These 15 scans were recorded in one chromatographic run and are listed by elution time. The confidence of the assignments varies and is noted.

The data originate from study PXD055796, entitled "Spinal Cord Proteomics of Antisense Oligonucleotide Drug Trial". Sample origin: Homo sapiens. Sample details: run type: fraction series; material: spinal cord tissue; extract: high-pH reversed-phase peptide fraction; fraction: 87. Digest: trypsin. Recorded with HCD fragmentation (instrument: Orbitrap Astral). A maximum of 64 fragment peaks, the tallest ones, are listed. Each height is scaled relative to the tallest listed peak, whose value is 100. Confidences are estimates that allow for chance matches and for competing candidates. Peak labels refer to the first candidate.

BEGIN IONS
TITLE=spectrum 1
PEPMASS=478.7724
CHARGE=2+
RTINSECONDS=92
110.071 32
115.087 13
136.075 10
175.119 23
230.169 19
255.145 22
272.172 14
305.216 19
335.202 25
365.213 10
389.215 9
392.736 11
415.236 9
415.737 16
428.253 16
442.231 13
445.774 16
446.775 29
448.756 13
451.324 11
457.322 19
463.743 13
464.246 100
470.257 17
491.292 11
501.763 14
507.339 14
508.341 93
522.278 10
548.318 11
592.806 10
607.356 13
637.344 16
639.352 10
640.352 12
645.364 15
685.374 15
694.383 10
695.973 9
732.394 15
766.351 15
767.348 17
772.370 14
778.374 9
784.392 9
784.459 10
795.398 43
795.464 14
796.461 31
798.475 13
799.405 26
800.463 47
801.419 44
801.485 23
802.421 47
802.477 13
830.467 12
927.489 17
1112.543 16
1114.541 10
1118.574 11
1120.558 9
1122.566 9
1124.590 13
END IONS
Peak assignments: none
Candidate: not identified

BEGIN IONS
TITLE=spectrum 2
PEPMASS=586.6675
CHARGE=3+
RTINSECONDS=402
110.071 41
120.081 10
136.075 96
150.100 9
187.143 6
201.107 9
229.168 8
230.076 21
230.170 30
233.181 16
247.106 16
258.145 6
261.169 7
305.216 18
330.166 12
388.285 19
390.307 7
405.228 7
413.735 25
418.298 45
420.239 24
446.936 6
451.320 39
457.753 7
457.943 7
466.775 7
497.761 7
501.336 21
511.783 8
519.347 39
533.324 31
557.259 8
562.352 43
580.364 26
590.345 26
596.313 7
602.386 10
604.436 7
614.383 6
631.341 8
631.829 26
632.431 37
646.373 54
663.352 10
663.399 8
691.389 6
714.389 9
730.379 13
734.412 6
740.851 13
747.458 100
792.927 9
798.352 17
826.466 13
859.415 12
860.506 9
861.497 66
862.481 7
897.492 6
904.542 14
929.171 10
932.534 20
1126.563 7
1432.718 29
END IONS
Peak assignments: none
Candidate: none found

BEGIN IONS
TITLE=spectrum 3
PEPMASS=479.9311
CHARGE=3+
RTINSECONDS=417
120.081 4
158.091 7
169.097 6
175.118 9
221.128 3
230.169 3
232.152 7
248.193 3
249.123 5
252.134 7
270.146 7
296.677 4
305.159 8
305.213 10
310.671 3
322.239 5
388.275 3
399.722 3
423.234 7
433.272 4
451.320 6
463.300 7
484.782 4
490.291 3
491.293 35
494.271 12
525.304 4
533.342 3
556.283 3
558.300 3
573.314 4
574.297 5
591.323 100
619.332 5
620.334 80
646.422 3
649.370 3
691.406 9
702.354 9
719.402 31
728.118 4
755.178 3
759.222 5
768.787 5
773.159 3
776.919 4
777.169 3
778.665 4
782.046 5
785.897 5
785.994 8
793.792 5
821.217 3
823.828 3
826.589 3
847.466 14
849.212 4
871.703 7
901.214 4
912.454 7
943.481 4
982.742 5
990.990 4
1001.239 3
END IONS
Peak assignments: none
Candidate: no confident match

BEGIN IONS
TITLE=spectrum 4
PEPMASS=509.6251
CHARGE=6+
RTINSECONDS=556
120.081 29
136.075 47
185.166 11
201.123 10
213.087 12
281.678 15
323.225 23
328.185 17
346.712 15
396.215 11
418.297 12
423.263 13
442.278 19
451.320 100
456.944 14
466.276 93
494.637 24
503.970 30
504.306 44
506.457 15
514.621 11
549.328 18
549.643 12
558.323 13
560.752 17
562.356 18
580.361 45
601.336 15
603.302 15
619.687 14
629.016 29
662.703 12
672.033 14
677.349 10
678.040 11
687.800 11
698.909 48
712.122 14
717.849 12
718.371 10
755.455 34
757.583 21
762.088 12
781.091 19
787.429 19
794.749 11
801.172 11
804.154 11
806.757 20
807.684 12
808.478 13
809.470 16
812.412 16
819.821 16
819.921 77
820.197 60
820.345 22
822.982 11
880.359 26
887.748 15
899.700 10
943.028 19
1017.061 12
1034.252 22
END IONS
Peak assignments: none
Candidate: not identified

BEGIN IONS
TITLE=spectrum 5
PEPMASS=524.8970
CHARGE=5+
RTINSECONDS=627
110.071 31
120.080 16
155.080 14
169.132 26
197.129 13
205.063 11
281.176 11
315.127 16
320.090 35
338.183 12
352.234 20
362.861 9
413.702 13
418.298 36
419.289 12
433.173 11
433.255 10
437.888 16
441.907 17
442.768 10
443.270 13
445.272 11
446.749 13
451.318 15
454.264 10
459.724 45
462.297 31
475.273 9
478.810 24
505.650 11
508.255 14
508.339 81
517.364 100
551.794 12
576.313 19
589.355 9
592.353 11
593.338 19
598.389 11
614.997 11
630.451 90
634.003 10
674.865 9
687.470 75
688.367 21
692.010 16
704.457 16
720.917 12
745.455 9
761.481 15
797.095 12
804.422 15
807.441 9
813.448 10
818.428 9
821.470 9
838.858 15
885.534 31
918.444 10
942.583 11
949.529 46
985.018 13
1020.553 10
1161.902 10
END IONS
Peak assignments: none
Candidate: no peptide assigned

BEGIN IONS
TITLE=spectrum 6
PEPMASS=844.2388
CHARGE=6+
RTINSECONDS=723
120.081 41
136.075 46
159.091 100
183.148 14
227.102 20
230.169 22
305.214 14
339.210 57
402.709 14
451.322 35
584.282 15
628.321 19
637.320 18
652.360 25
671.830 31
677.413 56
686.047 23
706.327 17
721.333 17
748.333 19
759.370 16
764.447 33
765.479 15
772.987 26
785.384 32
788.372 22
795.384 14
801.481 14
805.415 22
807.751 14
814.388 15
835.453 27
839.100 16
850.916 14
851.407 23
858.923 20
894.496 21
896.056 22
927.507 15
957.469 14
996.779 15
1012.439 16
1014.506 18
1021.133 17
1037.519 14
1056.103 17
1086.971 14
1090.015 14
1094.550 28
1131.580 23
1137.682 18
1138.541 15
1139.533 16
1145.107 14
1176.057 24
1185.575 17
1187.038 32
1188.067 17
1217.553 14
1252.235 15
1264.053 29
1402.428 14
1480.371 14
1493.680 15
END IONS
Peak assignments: none
Candidate: not identified

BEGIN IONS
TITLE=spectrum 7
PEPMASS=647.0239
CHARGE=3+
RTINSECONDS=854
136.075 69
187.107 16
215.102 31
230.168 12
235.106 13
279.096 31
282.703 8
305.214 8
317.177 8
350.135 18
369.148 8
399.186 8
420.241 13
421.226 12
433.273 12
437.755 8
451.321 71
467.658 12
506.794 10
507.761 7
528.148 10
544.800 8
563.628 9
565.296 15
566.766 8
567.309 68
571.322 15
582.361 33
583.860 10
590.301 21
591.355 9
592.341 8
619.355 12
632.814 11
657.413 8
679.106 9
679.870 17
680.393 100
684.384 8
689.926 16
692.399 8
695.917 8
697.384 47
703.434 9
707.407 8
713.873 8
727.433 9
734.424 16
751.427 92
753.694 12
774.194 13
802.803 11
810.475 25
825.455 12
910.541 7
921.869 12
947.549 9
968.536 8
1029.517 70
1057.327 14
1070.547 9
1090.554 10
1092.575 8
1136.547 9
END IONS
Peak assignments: none
Candidate: no confident match

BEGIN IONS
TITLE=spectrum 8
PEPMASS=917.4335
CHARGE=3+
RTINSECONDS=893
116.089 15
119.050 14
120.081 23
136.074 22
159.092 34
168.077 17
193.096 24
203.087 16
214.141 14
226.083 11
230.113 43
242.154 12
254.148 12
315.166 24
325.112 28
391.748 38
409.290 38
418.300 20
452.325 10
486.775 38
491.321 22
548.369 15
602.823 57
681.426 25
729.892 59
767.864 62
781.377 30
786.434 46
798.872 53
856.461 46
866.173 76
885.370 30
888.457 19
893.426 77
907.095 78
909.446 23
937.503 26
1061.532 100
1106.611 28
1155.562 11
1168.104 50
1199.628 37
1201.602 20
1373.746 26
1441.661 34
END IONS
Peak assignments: none
Candidate: none found

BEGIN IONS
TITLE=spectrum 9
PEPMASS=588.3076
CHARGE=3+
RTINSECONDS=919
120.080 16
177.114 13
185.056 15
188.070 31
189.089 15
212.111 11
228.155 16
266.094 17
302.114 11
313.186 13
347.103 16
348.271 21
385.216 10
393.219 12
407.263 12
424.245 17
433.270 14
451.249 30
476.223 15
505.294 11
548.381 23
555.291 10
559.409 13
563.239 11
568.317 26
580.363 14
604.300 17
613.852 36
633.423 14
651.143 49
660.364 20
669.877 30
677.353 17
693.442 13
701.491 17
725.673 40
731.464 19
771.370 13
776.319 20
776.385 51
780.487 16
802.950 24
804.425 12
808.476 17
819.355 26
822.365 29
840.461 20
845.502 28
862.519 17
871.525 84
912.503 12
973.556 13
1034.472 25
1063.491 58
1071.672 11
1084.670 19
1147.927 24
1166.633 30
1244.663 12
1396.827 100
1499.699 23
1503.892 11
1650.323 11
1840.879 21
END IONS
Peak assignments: none
Candidate: unknown

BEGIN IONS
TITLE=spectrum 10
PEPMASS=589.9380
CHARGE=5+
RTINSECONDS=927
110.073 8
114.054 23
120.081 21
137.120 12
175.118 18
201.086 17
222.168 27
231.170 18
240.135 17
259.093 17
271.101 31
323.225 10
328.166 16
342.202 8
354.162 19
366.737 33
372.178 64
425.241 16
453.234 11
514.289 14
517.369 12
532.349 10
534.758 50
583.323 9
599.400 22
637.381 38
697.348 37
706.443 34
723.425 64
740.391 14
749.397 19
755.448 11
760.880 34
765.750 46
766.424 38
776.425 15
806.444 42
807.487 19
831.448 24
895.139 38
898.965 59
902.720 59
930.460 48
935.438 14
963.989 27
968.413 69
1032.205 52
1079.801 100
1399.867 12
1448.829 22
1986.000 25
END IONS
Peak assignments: none
Candidate: unknown

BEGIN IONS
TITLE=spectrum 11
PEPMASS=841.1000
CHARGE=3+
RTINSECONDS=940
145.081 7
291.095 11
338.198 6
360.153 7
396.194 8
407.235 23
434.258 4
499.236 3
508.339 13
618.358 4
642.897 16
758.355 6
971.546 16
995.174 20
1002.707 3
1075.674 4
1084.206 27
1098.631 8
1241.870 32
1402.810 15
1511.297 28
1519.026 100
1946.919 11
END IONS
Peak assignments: none
Candidate: not identified

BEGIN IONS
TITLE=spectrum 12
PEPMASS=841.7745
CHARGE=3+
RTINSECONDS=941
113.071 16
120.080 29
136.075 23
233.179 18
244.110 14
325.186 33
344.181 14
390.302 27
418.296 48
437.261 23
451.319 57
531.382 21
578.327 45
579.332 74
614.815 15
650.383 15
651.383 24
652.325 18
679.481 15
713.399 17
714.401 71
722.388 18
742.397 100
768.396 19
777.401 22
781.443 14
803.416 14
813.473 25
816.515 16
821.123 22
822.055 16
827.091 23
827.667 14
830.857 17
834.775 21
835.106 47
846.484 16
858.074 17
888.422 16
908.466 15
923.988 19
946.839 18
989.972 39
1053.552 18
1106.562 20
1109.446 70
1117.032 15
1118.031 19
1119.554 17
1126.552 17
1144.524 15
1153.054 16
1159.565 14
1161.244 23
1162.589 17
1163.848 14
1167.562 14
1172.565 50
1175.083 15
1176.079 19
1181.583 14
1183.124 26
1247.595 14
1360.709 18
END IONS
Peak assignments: none
Candidate: unassigned

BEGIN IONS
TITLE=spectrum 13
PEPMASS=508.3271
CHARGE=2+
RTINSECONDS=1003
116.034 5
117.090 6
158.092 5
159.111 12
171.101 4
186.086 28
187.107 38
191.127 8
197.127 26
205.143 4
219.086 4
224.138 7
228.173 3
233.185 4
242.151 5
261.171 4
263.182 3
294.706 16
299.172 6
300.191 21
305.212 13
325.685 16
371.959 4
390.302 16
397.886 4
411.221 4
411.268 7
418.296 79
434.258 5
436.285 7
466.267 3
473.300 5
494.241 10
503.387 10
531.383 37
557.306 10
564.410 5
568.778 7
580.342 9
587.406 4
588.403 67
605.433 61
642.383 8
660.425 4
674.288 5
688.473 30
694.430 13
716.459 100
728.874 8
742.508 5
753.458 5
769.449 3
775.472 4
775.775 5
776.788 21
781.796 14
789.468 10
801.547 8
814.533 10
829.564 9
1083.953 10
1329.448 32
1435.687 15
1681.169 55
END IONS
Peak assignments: none
Candidate: no confident match

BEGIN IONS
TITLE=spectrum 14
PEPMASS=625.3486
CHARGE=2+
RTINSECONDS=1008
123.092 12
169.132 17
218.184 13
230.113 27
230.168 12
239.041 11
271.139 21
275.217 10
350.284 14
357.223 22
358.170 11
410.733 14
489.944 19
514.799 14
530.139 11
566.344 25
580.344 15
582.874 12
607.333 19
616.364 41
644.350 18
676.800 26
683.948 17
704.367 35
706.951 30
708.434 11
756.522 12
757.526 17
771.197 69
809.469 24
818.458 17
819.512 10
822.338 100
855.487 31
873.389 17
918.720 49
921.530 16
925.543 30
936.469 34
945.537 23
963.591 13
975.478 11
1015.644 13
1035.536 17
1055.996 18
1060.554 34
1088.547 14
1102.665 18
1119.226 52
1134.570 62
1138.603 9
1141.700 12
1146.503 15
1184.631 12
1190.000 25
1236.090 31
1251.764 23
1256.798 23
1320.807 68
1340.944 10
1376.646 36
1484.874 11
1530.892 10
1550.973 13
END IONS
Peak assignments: none
Candidate: not identified

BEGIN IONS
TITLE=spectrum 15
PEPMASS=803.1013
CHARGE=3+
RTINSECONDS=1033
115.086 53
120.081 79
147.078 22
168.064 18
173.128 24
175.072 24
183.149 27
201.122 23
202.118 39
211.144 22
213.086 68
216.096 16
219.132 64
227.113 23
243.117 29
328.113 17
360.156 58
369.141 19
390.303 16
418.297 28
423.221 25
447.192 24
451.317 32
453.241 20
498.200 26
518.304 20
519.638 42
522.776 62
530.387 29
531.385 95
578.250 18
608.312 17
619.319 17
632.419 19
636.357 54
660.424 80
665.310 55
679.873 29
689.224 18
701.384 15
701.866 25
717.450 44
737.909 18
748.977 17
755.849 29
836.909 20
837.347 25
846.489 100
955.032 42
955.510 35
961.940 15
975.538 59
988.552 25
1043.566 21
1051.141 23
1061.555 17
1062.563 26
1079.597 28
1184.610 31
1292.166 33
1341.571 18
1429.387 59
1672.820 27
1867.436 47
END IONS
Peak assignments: none
Candidate: unknown